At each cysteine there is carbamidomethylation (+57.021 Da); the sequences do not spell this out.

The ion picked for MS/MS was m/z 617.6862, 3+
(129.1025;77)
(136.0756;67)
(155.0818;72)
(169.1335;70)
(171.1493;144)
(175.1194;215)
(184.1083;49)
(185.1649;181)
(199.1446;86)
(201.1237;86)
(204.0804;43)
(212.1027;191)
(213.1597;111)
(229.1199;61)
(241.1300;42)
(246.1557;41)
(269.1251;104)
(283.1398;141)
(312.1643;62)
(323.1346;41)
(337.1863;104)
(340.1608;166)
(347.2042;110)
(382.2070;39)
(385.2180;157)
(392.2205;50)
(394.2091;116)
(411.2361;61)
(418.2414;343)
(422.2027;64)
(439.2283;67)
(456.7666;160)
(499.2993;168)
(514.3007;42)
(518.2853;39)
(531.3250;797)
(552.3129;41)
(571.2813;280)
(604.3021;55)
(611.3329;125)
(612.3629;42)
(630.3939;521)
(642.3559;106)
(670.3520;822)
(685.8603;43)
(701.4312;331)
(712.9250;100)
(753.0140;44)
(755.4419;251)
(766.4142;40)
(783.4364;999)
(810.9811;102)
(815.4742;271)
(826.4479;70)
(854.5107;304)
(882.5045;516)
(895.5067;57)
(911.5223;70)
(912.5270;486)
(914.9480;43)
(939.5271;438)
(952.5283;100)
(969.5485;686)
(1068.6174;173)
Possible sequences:
  RIDGEVLVGPNAVLATAR, 0.99
Modified residues: none | Formula: C80H139N25O25 | Monoisotopic mass: 1850.0374 Da | Mass error: -0.3 ppm | Share of listed intensity explained: 84% | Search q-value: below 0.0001 | Taxon: Frankia alni | Neutral mass: 1850.037 Da
Peak annotations: 783.4364 b7 | 670.3520 b6 | 531.3250 y5 | 969.5485 y10 | 630.3939 y6 | 882.5045 b8 | 912.5270 y9 | 939.5271 b9 | 418.2414 y4 | 701.4312 y7 | 854.5107 a8 | 571.2813 b5 | 815.4742 y8 | 755.4419 a7 | 175.1194 y1 | 212.1027 internal-PN | 185.1649 internal-VL-CO | 1068.6174 y11 | 340.1608 internal-GPNA | 456.7666 y9^2 | 385.2180 b3 | 283.1398 internal-PNA | 611.3329 b12^2 | 213.1597 internal-VL | 347.2042 y3 | 642.3559 a6 | 269.1251 internal-GPN | 952.5283 y10-NH3 | 201.1237 internal-ID-CO | 155.0818 internal-GP | 229.1199 internal-ID | 895.5067 y9-NH3 | 392.2205 b7^2 | 184.1083 b3-H2O^2 | 514.3007 y5-NH3 | 246.1557 y2 | 766.4142 b7-NH3 | 382.2070 internal-PNAV

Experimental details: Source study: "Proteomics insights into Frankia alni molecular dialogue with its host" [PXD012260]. Material from Frankia alni ACN14a was analysed. Sample details: strain: ACN14a. The enzyme used for digestion was trypsin. Instrument | Q Exactive.